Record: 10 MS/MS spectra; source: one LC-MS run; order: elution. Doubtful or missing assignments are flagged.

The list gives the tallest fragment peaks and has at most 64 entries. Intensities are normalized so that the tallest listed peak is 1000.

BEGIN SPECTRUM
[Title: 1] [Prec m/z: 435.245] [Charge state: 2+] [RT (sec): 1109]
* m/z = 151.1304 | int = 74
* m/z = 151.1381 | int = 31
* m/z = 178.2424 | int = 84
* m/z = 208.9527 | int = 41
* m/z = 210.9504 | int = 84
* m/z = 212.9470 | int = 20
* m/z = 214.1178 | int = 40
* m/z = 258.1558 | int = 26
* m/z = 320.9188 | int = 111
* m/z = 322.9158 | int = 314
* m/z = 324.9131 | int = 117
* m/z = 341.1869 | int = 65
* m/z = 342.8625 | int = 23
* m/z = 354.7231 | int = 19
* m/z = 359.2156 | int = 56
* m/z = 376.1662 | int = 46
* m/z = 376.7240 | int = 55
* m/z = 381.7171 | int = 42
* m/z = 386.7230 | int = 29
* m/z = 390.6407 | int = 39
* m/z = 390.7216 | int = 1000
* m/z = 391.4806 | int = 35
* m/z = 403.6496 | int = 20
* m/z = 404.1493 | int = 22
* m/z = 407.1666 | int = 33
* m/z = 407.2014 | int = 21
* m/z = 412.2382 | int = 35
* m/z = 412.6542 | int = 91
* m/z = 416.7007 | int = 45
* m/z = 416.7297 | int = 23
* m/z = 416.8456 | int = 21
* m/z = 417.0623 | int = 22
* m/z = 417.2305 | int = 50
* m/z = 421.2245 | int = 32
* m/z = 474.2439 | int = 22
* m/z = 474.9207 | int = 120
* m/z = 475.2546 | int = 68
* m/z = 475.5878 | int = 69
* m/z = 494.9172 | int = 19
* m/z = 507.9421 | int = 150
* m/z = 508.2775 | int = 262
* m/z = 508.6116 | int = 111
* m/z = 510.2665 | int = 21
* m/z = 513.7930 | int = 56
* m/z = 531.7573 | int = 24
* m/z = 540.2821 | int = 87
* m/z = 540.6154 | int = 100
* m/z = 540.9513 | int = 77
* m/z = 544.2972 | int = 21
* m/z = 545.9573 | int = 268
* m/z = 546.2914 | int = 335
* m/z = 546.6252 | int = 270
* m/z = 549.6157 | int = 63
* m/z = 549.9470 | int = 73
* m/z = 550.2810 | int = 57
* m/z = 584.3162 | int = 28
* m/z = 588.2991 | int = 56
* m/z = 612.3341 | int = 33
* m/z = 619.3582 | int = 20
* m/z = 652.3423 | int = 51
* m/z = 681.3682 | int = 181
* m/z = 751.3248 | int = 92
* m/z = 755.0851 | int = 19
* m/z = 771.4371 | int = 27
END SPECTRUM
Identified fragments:
612.3341 → y7
258.1558 → b2
584.3162 → b6
681.3682 → b7
341.1869 → b7++
Interpretation: TRPAASPAV (confidence 90%)
Bonds covered: 3 of 8
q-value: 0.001
Measured neutral mass: 868.475 Da
Stretches of unproven order: T1-R2, P3-S6, A8-V9

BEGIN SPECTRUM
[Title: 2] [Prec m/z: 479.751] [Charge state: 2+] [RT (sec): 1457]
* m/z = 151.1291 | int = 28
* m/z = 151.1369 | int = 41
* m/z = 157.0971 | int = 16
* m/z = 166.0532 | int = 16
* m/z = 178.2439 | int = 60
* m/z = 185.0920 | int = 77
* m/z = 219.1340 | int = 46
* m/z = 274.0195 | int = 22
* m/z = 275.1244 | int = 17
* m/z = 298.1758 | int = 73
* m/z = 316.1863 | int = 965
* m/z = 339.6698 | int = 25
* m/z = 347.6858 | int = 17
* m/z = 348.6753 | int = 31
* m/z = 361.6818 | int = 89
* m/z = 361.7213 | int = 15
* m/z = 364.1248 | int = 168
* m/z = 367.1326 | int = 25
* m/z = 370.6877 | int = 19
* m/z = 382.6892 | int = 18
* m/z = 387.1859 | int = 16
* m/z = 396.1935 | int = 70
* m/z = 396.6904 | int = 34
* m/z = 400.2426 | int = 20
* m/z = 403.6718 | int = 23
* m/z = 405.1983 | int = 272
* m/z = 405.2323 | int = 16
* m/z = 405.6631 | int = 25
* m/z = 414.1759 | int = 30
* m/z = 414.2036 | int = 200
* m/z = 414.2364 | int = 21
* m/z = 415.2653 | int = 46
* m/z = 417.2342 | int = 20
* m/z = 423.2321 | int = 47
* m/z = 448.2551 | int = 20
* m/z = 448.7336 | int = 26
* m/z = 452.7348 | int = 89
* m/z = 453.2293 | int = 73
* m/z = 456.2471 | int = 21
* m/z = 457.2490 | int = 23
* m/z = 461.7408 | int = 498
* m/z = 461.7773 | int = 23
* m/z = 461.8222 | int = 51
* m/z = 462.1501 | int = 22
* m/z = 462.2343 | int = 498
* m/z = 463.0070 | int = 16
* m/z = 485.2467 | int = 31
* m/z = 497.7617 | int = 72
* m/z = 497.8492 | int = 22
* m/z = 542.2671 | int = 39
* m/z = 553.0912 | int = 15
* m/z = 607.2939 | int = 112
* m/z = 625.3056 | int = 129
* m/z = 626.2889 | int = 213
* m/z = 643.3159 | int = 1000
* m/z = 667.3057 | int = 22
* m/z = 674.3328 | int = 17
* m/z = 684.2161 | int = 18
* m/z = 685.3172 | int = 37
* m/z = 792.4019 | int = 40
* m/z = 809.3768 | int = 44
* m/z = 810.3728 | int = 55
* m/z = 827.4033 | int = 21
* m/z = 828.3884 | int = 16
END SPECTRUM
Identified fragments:
219.1340 → y2
316.1863 → y3
417.2342 → y4
674.3328 → y7
485.2467 → b4
542.2671 → b5
643.3159 → b6
370.6877 → b7++
827.4033 → b8
298.1758 → y3-H2O
456.2471 → y5-H2O
625.3056 → b6-H2O
626.2889 → b6-NH3
361.6818 → b7-H2O++
810.3728 → b8-NH3
405.1983 → b8-H2O++
457.2490 → a4
157.0971 → int PS-CO
185.0920 → int PS
Interpretation: QREAGTPSL (confidence 99%)
Bonds covered: 6 of 8
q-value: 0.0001
Measured neutral mass: 957.487 Da
Stretches of unproven order: Q1-R2, E3-A4

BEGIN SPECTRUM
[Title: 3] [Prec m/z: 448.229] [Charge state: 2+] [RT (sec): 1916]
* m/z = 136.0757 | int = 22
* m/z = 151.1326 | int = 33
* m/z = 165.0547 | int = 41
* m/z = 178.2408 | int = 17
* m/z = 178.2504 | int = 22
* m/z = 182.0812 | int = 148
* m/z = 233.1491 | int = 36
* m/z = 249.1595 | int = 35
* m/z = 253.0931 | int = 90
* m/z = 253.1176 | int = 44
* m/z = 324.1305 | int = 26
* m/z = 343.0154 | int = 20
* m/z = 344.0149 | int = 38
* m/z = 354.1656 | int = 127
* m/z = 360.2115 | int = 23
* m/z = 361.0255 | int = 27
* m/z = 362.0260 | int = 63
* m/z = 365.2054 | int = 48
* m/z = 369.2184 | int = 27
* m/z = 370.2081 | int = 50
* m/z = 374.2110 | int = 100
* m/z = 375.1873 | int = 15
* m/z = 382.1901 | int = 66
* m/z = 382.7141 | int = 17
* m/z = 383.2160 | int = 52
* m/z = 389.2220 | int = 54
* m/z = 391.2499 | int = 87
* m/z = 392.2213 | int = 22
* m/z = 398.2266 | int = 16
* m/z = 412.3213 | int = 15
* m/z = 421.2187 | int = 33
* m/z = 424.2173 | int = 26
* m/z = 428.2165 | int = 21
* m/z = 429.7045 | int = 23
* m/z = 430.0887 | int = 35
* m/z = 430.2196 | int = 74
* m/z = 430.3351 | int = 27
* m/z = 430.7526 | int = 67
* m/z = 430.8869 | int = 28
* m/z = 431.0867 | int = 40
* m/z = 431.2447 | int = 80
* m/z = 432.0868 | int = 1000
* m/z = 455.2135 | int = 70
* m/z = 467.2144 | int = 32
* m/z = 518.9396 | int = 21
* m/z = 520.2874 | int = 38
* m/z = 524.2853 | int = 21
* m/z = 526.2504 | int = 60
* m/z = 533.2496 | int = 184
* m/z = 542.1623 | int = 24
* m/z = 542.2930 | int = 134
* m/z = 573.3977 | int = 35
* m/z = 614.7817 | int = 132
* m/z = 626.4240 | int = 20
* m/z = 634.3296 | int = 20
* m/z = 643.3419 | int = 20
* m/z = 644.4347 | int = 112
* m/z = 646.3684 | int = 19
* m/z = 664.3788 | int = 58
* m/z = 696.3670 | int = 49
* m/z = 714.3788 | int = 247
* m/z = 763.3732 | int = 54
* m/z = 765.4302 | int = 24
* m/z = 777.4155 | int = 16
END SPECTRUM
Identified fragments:
182.0812 → y1
253.1176 → y2
354.1656 → y3
455.2135 → y4
526.2504 → y5
370.2081 → b4
542.2930 → b6
643.3419 → b7
714.3788 → b8
424.2173 → b5-NH3
524.2853 → b6-H2O
696.3670 → b8-H2O
136.0757 → imm. Y
Interpretation: LAGQATTAY (confidence 99%)
Bonds covered: 5 of 8
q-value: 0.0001
Measured neutral mass: 894.443 Da
Stretches of unproven order: L1-Q4
Probable co-eluting peptide: DHAKVLTL, charge 2, m/z 448.76; its peaks: y2 233.1491, b2 253.0931, b3 324.1305, y5 573.3977, y6 644.4347, b6 664.3788, b7 765.4302

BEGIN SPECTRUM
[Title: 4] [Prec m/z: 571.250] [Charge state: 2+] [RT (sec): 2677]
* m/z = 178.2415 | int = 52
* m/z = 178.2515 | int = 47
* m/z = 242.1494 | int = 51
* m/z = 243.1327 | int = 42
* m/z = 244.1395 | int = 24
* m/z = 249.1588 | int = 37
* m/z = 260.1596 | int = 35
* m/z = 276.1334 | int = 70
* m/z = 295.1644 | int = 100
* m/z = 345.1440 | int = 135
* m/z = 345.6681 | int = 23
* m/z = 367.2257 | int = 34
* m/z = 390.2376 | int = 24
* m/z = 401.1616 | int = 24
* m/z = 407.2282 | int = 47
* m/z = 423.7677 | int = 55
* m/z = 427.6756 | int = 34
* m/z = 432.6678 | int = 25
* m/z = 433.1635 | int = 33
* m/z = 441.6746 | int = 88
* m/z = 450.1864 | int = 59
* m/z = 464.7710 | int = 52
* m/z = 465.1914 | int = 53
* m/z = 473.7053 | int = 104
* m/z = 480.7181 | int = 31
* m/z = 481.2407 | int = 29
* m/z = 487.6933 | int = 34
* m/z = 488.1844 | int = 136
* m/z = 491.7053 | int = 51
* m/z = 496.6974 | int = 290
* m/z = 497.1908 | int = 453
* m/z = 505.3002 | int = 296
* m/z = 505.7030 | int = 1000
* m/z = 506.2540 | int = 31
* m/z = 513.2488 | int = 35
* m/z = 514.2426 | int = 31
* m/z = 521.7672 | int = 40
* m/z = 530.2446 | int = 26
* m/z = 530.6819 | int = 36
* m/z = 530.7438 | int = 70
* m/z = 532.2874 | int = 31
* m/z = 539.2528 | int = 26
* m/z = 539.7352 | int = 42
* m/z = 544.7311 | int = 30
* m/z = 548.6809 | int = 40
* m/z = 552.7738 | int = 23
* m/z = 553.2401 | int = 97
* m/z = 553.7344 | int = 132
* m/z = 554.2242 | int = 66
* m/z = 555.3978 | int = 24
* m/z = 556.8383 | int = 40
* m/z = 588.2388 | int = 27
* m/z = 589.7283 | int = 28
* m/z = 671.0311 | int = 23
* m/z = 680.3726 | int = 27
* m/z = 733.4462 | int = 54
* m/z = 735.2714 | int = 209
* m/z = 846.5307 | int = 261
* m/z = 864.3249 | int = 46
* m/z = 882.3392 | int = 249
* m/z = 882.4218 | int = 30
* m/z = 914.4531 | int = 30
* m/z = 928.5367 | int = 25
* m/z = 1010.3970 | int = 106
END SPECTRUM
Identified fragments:
260.1596 → y2
407.2282 → y3
244.1395 → b2
588.2388 → b5
735.2714 → b6
882.3392 → b7
441.6746 → b7++
1010.3970 → b8
505.7030 → b8++
242.1494 → y2-H2O
243.1327 → y2-NH3
864.3249 → b7-H2O
432.6678 → b7-H2O++
433.1635 → b7-NH3++
496.6974 → b8-H2O++
497.1908 → b8-NH3++
539.2528 → prec-CH4SO++
276.1334 → int FQ
Interpretation: SRDDNM[Oxidation]FQI (confidence 99%)
Bonds covered: 5 of 8
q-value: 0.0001
Measured neutral mass: 1140.485 Da
Stretches of unproven order: S1-R2, D3-N5

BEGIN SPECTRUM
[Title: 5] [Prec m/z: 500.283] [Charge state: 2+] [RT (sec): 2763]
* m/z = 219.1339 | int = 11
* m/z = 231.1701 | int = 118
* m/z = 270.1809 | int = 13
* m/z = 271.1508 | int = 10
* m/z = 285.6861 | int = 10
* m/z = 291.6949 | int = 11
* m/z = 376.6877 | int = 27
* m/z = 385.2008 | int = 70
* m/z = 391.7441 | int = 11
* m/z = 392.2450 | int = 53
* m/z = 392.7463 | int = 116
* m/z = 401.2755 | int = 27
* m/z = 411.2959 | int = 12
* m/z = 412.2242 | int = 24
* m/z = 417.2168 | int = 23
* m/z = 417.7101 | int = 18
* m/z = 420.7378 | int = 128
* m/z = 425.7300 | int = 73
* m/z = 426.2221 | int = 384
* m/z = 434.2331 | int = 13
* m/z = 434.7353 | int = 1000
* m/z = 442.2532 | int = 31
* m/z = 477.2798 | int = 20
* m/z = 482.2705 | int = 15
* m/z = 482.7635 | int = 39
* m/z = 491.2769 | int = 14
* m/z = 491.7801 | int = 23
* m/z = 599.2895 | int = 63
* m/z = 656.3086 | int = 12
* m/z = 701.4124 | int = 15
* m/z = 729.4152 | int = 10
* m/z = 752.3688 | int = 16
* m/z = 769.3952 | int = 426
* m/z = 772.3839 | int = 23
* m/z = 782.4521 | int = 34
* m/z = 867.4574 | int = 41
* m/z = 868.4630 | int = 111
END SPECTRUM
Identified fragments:
231.1701 → y2
401.2755 → y4
729.4152 → y7
271.1508 → b2
599.2895 → b5
656.3086 → b6
769.3952 → b7
385.2008 → b7++
868.4630 → b8
434.7353 → b8++
752.3688 → b7-NH3
376.6877 → b7-NH3++
425.7300 → b8-H2O++
426.2221 → b8-NH3++
491.2769 → prec-H2O++
270.1809 → int VGL
Interpretation: NRDNVGLVL (confidence 80%); or NRAQELGVL (confidence 15%)
The evidence is split between these peptides.
Measured neutral mass: 998.551 Da

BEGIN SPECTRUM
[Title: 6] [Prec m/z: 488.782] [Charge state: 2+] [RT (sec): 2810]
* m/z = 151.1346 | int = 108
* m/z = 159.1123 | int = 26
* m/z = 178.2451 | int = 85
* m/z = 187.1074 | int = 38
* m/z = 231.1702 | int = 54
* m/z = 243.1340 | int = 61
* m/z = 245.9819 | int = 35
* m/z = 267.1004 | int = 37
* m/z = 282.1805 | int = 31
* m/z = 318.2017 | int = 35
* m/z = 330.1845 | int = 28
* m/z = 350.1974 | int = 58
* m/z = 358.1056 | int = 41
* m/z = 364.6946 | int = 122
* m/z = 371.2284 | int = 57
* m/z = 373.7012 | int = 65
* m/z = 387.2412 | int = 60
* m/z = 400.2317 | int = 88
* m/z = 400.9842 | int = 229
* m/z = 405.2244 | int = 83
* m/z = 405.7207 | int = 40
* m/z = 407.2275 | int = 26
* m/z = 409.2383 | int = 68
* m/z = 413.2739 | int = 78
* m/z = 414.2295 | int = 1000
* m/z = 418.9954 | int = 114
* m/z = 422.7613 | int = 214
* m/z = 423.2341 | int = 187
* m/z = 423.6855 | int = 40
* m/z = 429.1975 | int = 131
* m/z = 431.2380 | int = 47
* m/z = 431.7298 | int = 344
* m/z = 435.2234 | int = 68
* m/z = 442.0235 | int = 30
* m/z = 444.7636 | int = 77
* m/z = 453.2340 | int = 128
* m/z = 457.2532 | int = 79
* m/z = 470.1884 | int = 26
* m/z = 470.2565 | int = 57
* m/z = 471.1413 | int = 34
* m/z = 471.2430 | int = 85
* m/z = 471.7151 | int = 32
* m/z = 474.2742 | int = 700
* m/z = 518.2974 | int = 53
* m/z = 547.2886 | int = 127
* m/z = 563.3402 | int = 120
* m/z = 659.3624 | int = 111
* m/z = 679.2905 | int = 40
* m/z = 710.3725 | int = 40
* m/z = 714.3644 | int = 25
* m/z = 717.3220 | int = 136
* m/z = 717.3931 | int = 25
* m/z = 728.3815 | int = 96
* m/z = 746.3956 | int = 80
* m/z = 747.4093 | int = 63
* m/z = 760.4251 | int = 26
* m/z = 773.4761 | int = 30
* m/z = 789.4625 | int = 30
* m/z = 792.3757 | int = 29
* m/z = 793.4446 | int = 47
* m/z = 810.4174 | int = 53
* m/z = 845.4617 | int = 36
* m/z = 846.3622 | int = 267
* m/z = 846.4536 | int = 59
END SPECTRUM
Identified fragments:
231.1702 → y2
318.2017 → y3
659.3624 → b6
330.1845 → b6++
746.3956 → b7
373.7012 → b7++
845.4617 → b8
423.2341 → b8++
413.2739 → y4-H2O
728.3815 → b7-H2O
364.6946 → b7-H2O++
414.2295 → b8-H2O++
371.2284 → int GLLS
Interpretation: HHTGLLSVL (confidence 90%)
Bonds covered: 3 of 8
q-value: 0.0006
Measured neutral mass: 975.549 Da
Stretches of unproven order: H1-L6

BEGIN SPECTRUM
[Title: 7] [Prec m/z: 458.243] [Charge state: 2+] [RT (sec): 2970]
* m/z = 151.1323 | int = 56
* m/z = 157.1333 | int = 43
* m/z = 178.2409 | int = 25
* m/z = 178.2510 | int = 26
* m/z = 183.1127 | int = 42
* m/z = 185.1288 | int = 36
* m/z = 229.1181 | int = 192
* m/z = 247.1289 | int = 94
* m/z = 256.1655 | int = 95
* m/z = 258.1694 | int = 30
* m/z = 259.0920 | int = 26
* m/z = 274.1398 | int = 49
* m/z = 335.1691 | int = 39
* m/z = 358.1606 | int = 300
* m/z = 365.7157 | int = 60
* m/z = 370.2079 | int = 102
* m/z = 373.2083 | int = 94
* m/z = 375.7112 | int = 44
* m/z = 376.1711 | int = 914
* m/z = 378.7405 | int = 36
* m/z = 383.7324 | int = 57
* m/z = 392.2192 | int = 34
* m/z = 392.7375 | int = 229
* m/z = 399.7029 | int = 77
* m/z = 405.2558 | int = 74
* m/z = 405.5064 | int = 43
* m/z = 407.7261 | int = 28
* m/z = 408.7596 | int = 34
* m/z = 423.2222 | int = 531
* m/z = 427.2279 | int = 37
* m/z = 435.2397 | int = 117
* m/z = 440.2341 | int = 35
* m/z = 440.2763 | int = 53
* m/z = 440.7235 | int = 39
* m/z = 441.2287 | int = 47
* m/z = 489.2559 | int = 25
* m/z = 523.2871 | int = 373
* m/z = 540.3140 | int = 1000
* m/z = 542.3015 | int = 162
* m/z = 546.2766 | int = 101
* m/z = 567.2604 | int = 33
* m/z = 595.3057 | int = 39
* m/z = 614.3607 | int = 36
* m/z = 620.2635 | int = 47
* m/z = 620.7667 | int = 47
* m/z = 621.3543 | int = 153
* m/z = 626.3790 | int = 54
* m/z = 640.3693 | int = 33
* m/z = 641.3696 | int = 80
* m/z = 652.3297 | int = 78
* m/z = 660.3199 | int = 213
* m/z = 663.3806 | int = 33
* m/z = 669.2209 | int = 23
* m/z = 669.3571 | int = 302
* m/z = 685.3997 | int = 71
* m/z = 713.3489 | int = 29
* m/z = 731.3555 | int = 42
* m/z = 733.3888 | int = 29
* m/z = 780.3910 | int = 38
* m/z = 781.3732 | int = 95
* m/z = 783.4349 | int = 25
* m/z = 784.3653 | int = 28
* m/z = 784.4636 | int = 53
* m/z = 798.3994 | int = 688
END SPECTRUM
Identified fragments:
247.1289 → y2
376.1711 → y3
489.2559 → y4
546.2766 → y5
660.3199 → y6
731.3555 → y7
185.1288 → b2
256.1655 → b3
370.2079 → b4
427.2279 → b5
540.3140 → b6
669.3571 → b7
798.3994 → b8
229.1181 → y2-H2O
358.1606 → y3-H2O
713.3489 → y7-H2O
523.2871 → b6-NH3
652.3297 → b7-NH3
780.3910 → b8-H2O
781.3732 → b8-NH3
157.1333 → a2
259.0920 → int EE
Interpretation: ALANGIEEV (confidence 99%)
Bonds covered: 7 of 8
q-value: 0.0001
Measured neutral mass: 914.471 Da
Stretches of unproven order: A1-L2

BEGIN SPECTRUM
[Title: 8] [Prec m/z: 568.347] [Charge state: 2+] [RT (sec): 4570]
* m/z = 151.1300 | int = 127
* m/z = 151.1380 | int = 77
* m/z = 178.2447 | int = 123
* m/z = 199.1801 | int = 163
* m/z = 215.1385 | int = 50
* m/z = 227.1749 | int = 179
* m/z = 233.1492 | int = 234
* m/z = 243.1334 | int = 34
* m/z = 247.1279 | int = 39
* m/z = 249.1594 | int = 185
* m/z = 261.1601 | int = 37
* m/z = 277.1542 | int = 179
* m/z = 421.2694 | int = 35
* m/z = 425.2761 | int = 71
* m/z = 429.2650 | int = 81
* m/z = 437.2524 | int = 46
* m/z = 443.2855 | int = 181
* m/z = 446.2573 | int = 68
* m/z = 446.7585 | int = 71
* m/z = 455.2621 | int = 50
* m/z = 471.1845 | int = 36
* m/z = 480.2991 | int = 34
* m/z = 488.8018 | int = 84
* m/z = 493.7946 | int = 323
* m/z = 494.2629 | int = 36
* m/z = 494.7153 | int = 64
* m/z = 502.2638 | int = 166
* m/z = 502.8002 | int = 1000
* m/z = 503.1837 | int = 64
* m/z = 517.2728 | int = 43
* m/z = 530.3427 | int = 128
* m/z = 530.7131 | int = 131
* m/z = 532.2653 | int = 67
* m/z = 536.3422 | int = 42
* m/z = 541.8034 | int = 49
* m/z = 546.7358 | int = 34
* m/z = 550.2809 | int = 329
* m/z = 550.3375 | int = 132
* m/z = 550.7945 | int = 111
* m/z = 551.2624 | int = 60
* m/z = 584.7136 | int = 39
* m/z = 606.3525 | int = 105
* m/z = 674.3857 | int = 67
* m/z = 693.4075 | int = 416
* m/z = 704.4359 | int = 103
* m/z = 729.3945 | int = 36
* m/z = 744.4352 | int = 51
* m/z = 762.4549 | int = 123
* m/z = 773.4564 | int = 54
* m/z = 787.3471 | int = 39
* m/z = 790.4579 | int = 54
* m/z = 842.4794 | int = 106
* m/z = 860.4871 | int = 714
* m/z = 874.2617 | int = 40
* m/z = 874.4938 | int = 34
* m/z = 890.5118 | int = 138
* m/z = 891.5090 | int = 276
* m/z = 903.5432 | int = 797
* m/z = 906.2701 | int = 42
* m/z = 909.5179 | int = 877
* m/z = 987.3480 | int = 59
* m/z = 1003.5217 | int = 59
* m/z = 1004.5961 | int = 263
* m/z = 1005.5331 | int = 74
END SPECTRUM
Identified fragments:
233.1492 → y2
443.2855 → y4
606.3525 → y5
762.4549 → y6
909.5179 → y7
455.2621 → y7++
227.1749 → b2
530.3427 → b4
693.4075 → b5
790.4579 → b6
903.5432 → b7
1004.5961 → b8
502.8002 → b8++
215.1385 → y2-H2O
425.2761 → y4-H2O
744.4352 → y6-H2O
891.5090 → y7-H2O
446.2573 → y7-H2O++
493.7946 → b8-H2O++
199.1801 → a2
261.1601 → int LF
446.7585 → y7-H2O++ isotope
Interpretation: ILFRYPLTI (confidence 99%)
Bonds covered: 7 of 8
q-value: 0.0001
Measured neutral mass: 1134.679 Da
Stretches of unproven order: none

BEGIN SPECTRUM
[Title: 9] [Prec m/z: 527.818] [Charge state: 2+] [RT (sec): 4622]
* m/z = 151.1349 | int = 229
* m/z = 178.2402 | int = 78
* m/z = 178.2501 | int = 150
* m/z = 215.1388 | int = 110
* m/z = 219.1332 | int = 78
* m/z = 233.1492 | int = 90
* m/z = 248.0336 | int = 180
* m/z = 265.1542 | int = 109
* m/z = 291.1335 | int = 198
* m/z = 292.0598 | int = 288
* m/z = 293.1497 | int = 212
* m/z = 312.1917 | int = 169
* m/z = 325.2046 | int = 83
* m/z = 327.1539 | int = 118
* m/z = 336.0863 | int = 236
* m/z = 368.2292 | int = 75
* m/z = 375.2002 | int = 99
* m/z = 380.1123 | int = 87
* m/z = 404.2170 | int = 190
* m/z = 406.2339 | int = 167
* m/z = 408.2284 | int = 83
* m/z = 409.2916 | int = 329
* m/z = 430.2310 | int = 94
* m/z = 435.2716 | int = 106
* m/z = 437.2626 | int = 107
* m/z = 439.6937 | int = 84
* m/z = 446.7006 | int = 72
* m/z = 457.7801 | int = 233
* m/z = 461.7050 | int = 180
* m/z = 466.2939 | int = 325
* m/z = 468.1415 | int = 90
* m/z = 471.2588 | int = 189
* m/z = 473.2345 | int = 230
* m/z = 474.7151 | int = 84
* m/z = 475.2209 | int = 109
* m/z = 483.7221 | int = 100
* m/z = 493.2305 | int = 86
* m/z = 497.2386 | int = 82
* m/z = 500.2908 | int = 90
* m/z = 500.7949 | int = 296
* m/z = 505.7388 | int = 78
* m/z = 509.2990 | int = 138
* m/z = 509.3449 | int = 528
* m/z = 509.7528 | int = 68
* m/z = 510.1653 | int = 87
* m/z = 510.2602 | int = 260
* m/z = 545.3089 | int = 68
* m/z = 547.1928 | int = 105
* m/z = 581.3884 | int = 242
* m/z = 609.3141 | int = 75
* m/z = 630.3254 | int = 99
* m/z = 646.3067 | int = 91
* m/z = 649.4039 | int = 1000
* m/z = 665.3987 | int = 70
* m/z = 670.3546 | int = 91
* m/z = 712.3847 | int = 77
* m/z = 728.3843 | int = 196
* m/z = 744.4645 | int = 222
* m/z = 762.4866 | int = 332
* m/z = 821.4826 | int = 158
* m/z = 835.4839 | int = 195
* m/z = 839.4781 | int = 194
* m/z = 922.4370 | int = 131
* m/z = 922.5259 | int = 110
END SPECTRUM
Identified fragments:
509.2990 → y4
665.3987 → y5
Interpretation: YLLRTLLY (confidence 90%)
Bonds covered: 2 of 7
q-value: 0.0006
Measured neutral mass: 1053.621 Da
Stretches of unproven order: Y1-L3, T5-Y8

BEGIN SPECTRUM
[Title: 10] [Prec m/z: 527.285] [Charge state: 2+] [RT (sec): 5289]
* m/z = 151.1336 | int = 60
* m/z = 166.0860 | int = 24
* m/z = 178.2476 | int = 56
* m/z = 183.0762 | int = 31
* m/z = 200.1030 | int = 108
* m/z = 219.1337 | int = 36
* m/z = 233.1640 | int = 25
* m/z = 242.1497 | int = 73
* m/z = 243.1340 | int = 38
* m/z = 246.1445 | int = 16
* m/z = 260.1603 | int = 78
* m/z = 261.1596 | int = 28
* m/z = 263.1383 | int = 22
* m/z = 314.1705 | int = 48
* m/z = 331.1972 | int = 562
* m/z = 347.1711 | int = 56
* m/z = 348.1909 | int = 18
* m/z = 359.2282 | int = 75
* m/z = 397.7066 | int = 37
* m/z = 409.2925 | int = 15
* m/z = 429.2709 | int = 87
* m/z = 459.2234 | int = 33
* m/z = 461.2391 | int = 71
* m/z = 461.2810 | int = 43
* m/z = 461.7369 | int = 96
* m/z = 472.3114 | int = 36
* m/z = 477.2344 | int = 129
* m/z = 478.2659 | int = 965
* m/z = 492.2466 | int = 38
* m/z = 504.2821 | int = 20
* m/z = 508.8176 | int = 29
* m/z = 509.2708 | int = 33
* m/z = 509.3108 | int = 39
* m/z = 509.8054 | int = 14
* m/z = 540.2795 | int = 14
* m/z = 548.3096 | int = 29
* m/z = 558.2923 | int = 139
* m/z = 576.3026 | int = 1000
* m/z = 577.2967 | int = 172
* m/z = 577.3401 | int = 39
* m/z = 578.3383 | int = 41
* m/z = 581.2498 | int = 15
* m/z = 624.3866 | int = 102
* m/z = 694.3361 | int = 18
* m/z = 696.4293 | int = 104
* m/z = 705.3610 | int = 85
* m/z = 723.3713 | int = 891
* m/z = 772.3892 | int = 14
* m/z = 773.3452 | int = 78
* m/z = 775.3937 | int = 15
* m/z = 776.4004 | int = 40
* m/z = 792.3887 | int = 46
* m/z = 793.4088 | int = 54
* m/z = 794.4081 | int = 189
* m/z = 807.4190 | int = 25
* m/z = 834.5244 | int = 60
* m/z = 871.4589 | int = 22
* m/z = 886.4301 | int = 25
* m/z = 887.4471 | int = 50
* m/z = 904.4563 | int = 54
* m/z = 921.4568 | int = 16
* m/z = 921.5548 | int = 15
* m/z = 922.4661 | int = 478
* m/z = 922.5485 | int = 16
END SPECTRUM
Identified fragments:
260.1603 → y2
331.1972 → y3
478.2659 → y4
577.3401 → y5
793.4088 → y7
261.1596 → b2
348.1909 → b3
477.2344 → b4
576.3026 → b5
723.3713 → b6
794.4081 → b7
922.4661 → b8
242.1497 → y2-H2O
243.1340 → y2-NH3
314.1705 → y3-NH3
461.2391 → y4-NH3
775.3937 → y7-H2O
459.2234 → b4-H2O
558.2923 → b5-H2O
705.3610 → b6-H2O
776.4004 → b7-H2O
904.4563 → b8-H2O
233.1640 → a2
548.3096 → a5
200.1030 → int AQ
347.1711 → int FAQ
Interpretation: FLSEVFAQL (confidence 99%)
Bonds covered: 7 of 8
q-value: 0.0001
Measured neutral mass: 1052.555 Da
Stretches of unproven order: F1-L2

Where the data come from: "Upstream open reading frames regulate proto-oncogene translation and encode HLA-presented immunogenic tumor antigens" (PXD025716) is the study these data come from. The sample derives from Homo sapiens. Immunopeptidome study searching for HLA class I ligands derived from upstream open reading frames (uORFs) in malignant and benign tissues to find tumor-associated antigens. This deposit holds only benign CD34-enriched hematopoietic progenitor cells from five donors, each measured in 3 to 5 technical replicate injections. Conditions of this sample: material: CD34-enriched hematopoietic progenitor cells from mobilized blood; clinical group: benign (no hematological malignancy); extract: HLA class I peptides (W6/32 immunoaffinity); method: nano-LC-MS/MS, Orbitrap Fusion Lumos, CID, positive. The peptides were analyzed without enzymatic digestion. Fragmentation | CID.